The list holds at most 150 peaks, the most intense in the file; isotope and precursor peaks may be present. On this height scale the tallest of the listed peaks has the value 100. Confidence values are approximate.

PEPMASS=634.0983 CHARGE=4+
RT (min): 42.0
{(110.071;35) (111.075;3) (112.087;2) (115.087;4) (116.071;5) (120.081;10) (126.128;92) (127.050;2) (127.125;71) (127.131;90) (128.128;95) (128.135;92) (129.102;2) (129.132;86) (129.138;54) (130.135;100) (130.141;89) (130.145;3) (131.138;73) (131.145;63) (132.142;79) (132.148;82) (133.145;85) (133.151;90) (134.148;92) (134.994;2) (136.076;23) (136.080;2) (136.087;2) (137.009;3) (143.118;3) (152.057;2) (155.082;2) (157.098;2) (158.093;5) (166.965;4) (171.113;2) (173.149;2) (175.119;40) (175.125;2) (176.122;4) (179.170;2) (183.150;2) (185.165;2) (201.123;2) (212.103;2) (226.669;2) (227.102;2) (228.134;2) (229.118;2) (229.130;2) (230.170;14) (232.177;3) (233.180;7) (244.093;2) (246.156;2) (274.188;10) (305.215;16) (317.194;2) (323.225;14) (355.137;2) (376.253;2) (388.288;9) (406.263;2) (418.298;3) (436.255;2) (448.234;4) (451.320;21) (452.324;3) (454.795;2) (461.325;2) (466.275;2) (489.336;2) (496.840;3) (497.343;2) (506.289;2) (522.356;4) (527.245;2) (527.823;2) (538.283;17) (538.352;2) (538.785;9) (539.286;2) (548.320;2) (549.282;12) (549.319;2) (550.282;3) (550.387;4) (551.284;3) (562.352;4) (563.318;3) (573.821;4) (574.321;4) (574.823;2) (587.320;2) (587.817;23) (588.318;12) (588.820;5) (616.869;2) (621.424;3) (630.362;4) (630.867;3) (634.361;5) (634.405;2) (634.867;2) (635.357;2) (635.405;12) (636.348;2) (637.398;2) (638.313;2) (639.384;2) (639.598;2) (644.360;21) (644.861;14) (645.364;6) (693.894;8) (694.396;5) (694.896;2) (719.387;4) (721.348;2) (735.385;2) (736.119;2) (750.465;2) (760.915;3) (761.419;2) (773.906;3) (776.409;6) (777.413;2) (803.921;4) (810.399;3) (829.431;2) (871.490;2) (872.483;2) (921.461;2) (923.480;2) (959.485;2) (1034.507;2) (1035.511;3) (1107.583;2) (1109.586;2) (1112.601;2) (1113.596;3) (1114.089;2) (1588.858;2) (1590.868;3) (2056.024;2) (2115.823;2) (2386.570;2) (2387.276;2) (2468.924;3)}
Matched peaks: y1+ = 175.119; y2+ = 246.156; y3+ = 317.194; y4+ = 448.234; y5+ = 549.282; y7+ = 719.387; y8+ = 776.409; y12+ = 1034.507; b1+ = 376.253; b6++ = 538.283; b7++ = 587.817; b8++ = 644.360; b9++ = 693.894; y1-NH3+ = 158.093; y2-NH3+ = 229.130; int. LG-CO = 143.118; int. LG = 171.113; int. EV-CO = 201.123; int. LGG = 228.134; int. EV = 229.118; imm(H) = 110.071; imm(R-NH3) = 112.087; imm(Y) = 136.076; intact tag = 305.215; reporter ion = 126.128; reporter ion = 127.125; reporter ion = 127.131; reporter ion = 128.128; reporter ion = 128.135; reporter ion = 129.132; reporter ion = 129.138; reporter ion = 130.135; reporter ion = 130.141; reporter ion = 130.145; reporter ion = 131.138; reporter ion = 131.145; reporter ion = 132.142; reporter ion = 132.148; reporter ion = 133.145; reporter ion = 133.151; reporter ion = 134.148; imm(H) isotope = 111.075; y1+ isotope = 176.122; b6++ isotope = 538.785; b6++ 2nd isotope = 539.286; y5+ isotope = 550.282; b7++ isotope = 588.318; b7++ 2nd isotope = 588.820; b8++ isotope = 644.861; b8++ 2nd isotope = 645.364; b9++ isotope = 694.396; b9++ 2nd isotope = 694.896; y8+ isotope = 777.413; y12+ isotope = 1035.511
Rank 1: (tmtpro)-ARNHYEVLVLGGGSGGITMAAR (0.99)
Modified residues: a TMTpro tag on the N-terminus
Molecular formula: C103[13C]7H182N32[15N]2O32S
Error: +3.4 ppm
Protein: Sulfide:quinone oxidoreductase, mitochondrial (SQOR, Q9Y6N5)
Residues: 40-61
Protein's organism: Homo sapiens
Precursor neutral mass: 2532.364 Da

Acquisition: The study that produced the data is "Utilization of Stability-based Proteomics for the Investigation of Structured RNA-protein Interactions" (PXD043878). The sample was taken from Homo sapiens. Recorded for this sample: strain: LNCaP; material: nuclear lysate. The proteins were cleaved with trypsin. Fragmentation: HCD; instrument: Orbitrap Exploris 480.